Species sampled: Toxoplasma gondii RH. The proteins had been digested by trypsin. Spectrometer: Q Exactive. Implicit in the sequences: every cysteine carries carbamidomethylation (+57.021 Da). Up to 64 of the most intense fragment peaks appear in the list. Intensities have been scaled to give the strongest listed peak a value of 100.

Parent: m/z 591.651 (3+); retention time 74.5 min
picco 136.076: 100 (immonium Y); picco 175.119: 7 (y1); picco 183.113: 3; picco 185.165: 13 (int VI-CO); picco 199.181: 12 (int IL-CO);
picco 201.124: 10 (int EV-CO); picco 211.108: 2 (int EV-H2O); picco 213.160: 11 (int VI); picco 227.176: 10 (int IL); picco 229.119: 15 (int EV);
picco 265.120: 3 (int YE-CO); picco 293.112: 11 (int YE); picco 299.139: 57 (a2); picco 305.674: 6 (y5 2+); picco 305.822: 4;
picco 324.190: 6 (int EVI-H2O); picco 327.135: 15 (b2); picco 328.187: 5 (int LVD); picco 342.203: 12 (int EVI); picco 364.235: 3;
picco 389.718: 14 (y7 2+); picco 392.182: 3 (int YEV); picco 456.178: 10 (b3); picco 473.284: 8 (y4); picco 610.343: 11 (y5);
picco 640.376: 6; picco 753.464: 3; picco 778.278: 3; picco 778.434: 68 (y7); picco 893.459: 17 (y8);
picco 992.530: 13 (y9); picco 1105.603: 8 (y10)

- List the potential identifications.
  YYEVILVDPAHNAIR (high)